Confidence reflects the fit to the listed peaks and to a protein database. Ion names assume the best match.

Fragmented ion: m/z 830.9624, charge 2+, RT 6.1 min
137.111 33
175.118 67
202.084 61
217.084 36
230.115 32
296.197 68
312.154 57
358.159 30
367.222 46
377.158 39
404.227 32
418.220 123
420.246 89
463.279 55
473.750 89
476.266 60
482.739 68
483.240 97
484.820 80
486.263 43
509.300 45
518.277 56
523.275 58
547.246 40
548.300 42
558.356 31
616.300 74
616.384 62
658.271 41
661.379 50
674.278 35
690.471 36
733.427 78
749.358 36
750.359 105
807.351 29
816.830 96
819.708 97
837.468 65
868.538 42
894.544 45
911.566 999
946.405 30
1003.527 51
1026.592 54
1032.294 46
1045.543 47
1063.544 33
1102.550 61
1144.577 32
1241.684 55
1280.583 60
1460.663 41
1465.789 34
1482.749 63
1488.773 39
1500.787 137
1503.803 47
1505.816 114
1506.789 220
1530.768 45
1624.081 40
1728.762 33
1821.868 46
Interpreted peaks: 175.118 y1 +R | 404.227 y4 +SAA | 616.384 y6 +IV | 911.566 y9 +PVV | 1026.592 y10 +D | 1241.684 y13 +AGS | 420.246 b1 +(+304.21)-N(+0.98) | 548.300 b3 +AG | 750.359 b5 +SD | 1045.543 b8 +PVV | 486.263 y5-NH3 | 894.544 y9-NH3 | 463.279 a2 | 230.115 internal SAA | 296.197 internal PVV | 312.154 internal DPV
Call: (+304.21)-N(+0.98)AGSDPVVIVSAAR 0.99
Modified residues: a TMTpro tag on the N-terminus and deamidation on N1; Theoretical neutral mass: 1659.9116 Da; Error: -0.8 ppm; Taxon: Homo sapiens; Measured neutral mass: 1659.910 Da; Order not shown by the fragments: A2-G3, P6-V8, I9-V10, S11-A13

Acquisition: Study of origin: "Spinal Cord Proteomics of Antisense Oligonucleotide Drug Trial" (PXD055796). The biological source of the sample is Homo sapiens. The sample: run type: fraction series; material: spinal cord tissue; extract: high-pH reversed-phase peptide fraction; fraction: 62. Digestion enzyme: trypsin. Instrument: Orbitrap Astral, HCD.